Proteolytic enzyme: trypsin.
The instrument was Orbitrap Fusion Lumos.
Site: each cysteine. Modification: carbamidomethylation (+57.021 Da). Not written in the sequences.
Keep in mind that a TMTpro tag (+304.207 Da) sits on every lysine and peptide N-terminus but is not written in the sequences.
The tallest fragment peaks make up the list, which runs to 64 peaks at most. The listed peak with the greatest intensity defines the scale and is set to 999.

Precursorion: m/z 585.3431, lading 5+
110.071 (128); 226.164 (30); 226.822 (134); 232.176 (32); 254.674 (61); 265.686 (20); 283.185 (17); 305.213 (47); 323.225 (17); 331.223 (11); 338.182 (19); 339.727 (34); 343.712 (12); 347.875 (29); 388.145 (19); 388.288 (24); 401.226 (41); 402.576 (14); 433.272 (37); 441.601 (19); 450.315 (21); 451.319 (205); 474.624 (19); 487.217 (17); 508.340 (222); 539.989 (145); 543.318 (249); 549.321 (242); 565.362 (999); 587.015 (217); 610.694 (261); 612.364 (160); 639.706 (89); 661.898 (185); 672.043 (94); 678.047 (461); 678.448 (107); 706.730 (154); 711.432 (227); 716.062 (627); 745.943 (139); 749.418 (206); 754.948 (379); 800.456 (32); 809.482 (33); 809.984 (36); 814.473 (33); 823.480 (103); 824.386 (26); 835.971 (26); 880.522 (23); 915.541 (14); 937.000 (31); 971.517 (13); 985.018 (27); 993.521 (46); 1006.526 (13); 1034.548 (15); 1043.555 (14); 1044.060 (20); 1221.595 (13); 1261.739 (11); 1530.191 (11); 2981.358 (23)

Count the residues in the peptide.
20 residues in total.

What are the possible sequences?
QATKGEVVSHIASDNVLGGK [firm, 99%]

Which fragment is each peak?
451.319 = y1 | 226.164 = y1 2+ | 508.340 = y2 | 254.674 = y2 2+ | 565.362 = y3 | 283.185 = y3 2+ | 678.448 = y4 | 339.727 = y4 2+ | 433.272 = b1 | 612.364 = b6 2+ | 661.898 = b7 2+ | 711.432 = b8 2+ | 754.948 = b9 2+ | 823.480 = b10 2+ | 549.321 = b10 3+ | 587.015 = b11 3+ | 915.541 = b12 2+ | 610.694 = b12 3+ | 639.706 = b13 3+ | 678.047 = b14 3+ | 716.062 = b15 3+ | 745.943 = b9-H2O 2+ | 814.473 = b10-H2O 2+ | 338.182 = internal-SHI | 388.145 = internal-ASDN | 110.071 = H immonium | 305.213 = intact tag

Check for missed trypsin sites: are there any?
1 altogether: after K4.

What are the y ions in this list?
y1, y2, y3 and y4.

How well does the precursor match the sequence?
Theoretical m/z = 585.3424, thus error = +1.2 ppm.

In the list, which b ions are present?
b1, b6, b7, b8, b9, b10, b11, b12, b13, b14 and b15.